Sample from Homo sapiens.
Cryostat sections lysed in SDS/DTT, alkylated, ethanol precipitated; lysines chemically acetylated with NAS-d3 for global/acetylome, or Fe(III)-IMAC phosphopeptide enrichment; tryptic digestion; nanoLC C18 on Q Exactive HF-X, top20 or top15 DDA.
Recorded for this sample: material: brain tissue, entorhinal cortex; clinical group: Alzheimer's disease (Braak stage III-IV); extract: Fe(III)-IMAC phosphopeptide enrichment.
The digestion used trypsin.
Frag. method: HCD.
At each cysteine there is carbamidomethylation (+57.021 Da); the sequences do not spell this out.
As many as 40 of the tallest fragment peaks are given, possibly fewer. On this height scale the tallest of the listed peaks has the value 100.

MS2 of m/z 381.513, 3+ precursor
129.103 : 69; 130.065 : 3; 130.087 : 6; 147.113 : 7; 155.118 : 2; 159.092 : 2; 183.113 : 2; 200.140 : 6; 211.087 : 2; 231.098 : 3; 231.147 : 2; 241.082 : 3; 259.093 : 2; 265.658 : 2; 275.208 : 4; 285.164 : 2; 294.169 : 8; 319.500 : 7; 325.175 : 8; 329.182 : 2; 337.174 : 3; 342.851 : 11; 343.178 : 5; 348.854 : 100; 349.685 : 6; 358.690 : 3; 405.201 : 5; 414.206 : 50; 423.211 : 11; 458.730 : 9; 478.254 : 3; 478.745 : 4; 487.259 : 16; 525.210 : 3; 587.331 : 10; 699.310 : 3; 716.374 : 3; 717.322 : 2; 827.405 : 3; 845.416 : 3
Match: AKEEGS[Phospho]WKK
Confidence in the match: 99%
Taxon: Homo sapiens
Matched peaks:
147.113	y1
275.208	y2
231.147	y3++
200.140	b2
329.182	b3
129.103	y1-H2O
130.087	y1-NH3
265.658	y4-H3PO4++
587.331	y5-H3PO4
294.169	y5-H3PO4++
716.374	y6-H3PO4
358.690	y6-H3PO4++
845.416	y7-H3PO4
423.211	y7-H3PO4++
487.259	y8-H3PO4++
183.113	b2-NH3
348.854	prec-H3PO4+++
231.098	internal-EE-CO
241.082	internal-EE-H2O
259.093	internal-EE
159.092	imm(W)